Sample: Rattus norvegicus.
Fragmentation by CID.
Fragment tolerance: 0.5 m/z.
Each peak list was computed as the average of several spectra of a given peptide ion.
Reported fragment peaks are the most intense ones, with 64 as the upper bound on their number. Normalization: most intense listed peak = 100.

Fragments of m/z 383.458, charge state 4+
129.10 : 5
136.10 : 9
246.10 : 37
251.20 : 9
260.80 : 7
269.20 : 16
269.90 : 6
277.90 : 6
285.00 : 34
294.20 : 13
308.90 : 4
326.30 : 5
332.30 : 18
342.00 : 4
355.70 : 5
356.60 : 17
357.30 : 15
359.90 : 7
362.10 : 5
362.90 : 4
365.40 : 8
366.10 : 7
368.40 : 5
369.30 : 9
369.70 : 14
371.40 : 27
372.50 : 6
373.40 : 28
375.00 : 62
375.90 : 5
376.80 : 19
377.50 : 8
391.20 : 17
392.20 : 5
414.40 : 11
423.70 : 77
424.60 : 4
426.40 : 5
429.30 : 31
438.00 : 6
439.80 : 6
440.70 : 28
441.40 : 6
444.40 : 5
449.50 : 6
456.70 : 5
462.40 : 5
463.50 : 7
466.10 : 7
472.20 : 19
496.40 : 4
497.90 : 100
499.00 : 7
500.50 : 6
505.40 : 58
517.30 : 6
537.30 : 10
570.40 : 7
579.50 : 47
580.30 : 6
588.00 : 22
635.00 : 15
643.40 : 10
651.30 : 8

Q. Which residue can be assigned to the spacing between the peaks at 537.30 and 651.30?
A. Between the peaks lies a gap of 114.00, matching asparagine (N), for which the residue mass is 114.04.

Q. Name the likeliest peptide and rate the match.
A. LKEHC[Carbamidomethyl]IVNYQVK
How sure: 99%

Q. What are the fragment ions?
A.
136.10	immonium Y
246.10	y2
269.20	y4^2
332.30	b8^3
357.30	y3-NH3
371.40	b3
372.50	b3+i
391.20	b6^2
429.30	b10^3
440.70	b7^2
497.90	b8^2
537.30	y4
579.50	b9^2
643.40	b10^2
651.30	y5

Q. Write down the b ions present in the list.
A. b3, b6, b7, b8, b9 and b10.

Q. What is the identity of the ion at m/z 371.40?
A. Ion: b3. m/z: 371.40. Corresponds to the first 3 residues (LKE), charge 1+.

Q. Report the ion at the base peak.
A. The signal at m/z 497.90 is annotated b8^2: the first 8 residues (LKEHCIVN), charge 2+.